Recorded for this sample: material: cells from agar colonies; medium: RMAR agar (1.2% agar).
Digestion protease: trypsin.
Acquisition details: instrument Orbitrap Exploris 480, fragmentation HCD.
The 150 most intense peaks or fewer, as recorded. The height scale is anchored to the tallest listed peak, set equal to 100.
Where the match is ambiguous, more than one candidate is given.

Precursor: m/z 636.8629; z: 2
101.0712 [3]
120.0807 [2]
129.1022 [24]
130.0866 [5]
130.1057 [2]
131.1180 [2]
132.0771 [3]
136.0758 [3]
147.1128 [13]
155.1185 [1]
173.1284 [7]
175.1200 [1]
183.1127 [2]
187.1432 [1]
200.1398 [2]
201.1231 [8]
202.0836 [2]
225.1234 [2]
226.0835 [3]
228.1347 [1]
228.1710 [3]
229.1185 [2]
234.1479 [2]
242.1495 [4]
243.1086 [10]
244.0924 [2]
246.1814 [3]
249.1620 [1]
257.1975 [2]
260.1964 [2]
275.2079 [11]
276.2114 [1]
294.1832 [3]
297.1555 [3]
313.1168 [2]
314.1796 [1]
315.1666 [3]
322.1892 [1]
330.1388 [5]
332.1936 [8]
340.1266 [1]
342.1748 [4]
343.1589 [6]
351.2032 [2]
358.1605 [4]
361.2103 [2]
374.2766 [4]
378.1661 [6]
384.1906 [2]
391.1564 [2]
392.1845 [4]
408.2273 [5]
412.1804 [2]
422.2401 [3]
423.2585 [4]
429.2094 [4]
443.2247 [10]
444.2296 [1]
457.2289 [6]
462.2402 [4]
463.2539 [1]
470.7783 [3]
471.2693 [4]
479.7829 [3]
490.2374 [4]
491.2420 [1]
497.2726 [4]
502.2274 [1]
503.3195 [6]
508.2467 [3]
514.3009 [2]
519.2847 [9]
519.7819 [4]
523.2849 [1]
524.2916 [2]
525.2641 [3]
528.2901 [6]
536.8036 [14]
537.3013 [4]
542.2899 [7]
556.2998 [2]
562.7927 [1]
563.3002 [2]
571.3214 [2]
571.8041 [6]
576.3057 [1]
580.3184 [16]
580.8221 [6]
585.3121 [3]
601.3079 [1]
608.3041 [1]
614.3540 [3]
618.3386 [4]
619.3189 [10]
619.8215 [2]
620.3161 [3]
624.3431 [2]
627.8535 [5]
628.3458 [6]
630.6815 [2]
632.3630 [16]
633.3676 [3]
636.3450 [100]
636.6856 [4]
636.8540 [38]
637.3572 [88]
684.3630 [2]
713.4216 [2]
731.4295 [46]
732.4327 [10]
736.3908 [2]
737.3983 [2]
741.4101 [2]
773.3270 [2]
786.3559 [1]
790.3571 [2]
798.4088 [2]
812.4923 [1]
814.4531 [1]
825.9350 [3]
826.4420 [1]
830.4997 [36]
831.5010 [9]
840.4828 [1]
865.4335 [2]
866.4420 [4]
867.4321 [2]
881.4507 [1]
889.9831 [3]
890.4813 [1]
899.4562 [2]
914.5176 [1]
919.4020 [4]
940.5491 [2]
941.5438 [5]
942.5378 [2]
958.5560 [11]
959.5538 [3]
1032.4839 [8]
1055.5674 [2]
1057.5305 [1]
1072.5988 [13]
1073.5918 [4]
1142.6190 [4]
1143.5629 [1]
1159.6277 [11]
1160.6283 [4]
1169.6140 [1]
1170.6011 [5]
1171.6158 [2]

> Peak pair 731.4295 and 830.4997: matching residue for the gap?
Difference 99.0702, in line with valine (V) (residue mass 99.0684).

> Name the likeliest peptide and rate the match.
  LSNQVVEEVKK - 99%

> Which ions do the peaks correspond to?
imm(Q) 101.0712; y1-H2O 129.1022; y1-NH3 130.0866; y1-H2O M+1 130.1057; y1 147.1128; a2 173.1284; b2-H2O 183.1127; int(QV-CO) 200.1398; b2 201.1231; int(SN) 202.0836; int(QV) 228.1347; int(VK) 228.1710; int(VE) 229.1185; int(NQ) 243.1086; y2-H2O 257.1975; y2 275.2079; y2 M+1 276.2114; b3-H2O 297.1555; b3 315.1666; int(SNQ) 330.1388; int(NQV) 342.1748; int(VEE) 358.1605; y3 374.2766; int(SNQV) 429.2094; b4 443.2247; b4 M+1 444.2296; int(VVEE) 457.2289; y8-H2O 2+ 470.7783; y8-NH3 2+ 471.2693; y8 2+ 479.7829; y4 503.3195; a5 514.3009; b5-NH3 525.2641; y9-NH3 2+ 528.2901; y9 2+ 536.8036; y9 2+ M+1 537.3013; b5 542.2899; y10-NH3 2+ 571.8041; y10 2+ 580.3184; y10 2+ M+1 580.8221; y5-H2O 614.3540; prec-H2O 2+ 627.8535; prec-NH3 2+ 628.3458; y5 632.3630; y5 M+1 633.3676; y6-H2O 713.4216; y6 731.4295; y6 M+1 732.4327; y7-H2O 812.4923; y7 830.4997; y7 M+1 831.5010; y8-H2O 940.5491; y8 958.5560; y8 M+1 959.5538; y9-NH3 1055.5674; y9 1072.5988; y10 1159.6277; y10 M+1 1160.6283